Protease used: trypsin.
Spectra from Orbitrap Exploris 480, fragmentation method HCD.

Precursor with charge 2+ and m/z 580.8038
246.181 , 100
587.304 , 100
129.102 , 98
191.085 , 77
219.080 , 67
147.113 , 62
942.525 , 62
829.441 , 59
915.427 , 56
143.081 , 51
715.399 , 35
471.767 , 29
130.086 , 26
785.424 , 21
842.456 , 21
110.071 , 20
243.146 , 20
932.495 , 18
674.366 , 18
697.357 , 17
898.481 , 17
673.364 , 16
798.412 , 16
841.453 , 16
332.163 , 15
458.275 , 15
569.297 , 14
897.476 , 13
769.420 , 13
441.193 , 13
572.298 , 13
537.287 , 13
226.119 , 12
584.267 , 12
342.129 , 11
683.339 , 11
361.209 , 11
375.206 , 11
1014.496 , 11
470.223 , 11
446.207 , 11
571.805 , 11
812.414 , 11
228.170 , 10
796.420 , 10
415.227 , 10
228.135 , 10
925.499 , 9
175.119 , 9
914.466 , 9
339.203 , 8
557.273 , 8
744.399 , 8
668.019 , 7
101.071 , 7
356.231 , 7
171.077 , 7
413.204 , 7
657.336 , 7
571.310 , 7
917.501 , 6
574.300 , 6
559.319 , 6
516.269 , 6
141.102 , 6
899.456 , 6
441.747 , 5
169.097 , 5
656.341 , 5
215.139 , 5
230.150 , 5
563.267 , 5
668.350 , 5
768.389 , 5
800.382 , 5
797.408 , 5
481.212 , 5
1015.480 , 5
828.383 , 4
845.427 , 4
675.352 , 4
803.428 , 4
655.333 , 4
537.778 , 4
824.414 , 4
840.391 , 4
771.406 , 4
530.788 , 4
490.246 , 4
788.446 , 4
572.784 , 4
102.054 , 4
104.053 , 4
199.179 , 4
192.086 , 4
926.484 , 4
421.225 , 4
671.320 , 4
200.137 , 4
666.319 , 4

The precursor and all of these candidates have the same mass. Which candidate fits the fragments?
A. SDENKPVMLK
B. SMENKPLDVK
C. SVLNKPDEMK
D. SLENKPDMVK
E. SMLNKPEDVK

The answer is E, SMLNKPEDVK. Number of matched b and y ions: 3 for A, 10 for B, 3 for C, 6 for D and 17 for E.

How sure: 99%
What each peak is:
102.054: imm. E
104.053: imm. M
129.102: y1-H2O
130.086: y1-NH3
147.113: y1
191.085: a2
192.086: a2 isotope
200.137: internal LN-CO
219.080: b2
228.135: internal LN
228.170: y2-H2O
243.146: internal NK
246.181: y2
332.163: b3
342.129: internal PED
356.231: internal LNK
361.209: y3
415.227: y7 2+
446.207: b4
470.223: internal KPED
471.767: y8 2+
490.246: y4
537.287: y9 2+
557.273: b5-NH3
569.297: y5-H2O
574.300: b5
587.304: y5
715.399: y6
812.414: y7-NH3
829.441: y7
915.427: b8
925.499: y8-NH3
942.525: y8
1014.496: b9
Probable co-eluting peptide: ILREQEQPANTPVSR (3+, m/z 579.98): y1 175.119, y4 458.275, y5 559.319, y6 673.364, y7 744.399, b6 769.420, y8 841.453, b7 897.476